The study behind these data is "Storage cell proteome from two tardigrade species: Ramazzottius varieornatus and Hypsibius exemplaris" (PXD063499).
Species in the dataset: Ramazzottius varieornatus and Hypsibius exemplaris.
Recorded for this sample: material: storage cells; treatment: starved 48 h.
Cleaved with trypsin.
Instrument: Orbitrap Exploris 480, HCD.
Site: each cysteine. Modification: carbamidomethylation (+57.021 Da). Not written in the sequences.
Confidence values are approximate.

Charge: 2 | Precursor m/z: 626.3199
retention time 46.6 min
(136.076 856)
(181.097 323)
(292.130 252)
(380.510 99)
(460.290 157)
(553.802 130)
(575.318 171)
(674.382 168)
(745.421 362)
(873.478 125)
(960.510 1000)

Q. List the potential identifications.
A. YQSQAVDIATR [99%]

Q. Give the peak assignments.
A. y4 460.290, y5 575.318, y6 674.382, y7 745.421, y8 873.478, y9 960.510, b2 292.130, Imm-Y 136.076

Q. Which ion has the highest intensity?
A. The ion y9 gives the peak at m/z 960.510; it corresponds to the last 9 residues (SQAVDIATR), charge 1+.

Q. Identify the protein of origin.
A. TPS-TPP (RvY_13060-1, A0A1D1VQN7, Ramazzottius varieornatus), residues 645 to 655.

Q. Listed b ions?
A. b2.